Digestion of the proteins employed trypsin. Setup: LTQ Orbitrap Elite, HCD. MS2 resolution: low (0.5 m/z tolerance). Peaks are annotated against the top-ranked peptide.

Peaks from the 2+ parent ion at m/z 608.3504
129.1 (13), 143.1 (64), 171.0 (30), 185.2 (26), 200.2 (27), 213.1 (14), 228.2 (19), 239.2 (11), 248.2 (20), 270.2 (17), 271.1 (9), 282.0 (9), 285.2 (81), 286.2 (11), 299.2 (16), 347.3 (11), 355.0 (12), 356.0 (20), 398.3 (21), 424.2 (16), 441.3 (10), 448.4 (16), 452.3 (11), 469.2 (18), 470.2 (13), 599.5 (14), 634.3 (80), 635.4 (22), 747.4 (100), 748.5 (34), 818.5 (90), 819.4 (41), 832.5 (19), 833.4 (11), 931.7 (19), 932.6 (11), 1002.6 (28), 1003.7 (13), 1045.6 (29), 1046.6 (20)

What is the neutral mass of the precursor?
Result 1214.686 Da; calc: (m/z − 1.00728) × 2.

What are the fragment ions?
248.2 (y2 +TK) | 347.3 (y3 +V) | 448.4 (y4 +T) | 634.3 (y6 +GE) | 747.4 (y7 +L) | 818.5 (y8 +A) | 931.7 (y9 +L) | 1045.6 (y10 +N) | 171.0 (b2 +GI) | 285.2 (b3 +N) | 398.3 (b4 +L) | 469.2 (b5 +A) | 129.1 (y1-H2O) | 452.3 (b5-NH3) | 143.1 (a2) | 441.3 (a5) | 599.5 (precursor-H2O++) | 635.4 (y6 isotope) | 748.5 (y7 isotope) | 819.4 (y8 isotope) | 932.6 (y9 isotope) | 1046.6 (y10 isotope)

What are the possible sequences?
GINLALGETVTK
Certainty: high

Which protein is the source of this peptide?
FAD-dependent pyridine nucleotide-disulphide oxidoreductase (Ccel_2483, B8I646, Ruminiclostridium cellulolyticum), residues 203 to 214.

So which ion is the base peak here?
The identity of the m/z 747.4 peak is y7: the last 7 residues (LGETVTK), charge 1+.

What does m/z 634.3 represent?
m/z 634.3 is labelled y6, which refers to the last 6 residues (GETVTK), charge 1+.

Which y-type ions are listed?
y2, y3, y4, y6, y7, y8, y9 and y10.